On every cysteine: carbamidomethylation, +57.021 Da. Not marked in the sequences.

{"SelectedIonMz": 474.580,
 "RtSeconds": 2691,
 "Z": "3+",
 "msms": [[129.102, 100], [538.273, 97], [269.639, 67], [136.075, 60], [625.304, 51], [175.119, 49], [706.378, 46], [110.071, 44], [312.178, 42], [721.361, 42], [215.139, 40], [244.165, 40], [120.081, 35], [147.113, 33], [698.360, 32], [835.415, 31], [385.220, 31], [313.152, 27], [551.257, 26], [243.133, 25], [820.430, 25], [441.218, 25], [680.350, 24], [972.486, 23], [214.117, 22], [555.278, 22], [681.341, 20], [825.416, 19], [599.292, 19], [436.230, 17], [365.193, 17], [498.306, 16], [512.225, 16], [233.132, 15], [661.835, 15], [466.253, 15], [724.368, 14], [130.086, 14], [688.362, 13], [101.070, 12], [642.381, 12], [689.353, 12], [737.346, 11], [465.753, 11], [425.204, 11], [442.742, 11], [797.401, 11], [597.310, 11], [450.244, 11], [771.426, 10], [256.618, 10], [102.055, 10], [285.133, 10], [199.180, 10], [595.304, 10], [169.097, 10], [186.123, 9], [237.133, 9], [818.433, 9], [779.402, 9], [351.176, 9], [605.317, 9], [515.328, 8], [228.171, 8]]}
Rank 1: VNVHFTVSPEHR
Reliability: high, 99%
Chemical formula: C63H96N20O18
Intensity explained: 46%
Precursor neutral mass: 1420.718 Da
Residues the ladder does not order: none
Assignments: 102.055 = imm(E); 110.071 = imm(H); 120.081 = imm(F); 175.119 = y1; 186.123 = a2; 214.117 = b2; 237.133 = VH internal; 269.639 = y4²⁺; 285.133 = HF internal; 312.178 = y2; 313.152 = y5²⁺; 351.176 = NVH internal; 441.218 = y3; 450.244 = b4; 538.273 = y4; 555.278 = y9²⁺; 597.310 = b5; 625.304 = y5; 661.835 = y11²⁺; 680.350 = b6-H2O; 681.341 = b6-NH3; 698.360 = b6; 724.368 = y6; 825.416 = y7; 972.486 = y8

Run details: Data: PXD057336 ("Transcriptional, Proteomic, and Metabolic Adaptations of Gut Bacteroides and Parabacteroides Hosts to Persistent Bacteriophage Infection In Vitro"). The peptides come from proteins digested with trypsin. Mass spectrometer Orbitrap Exploris 480, fragmentation HCD.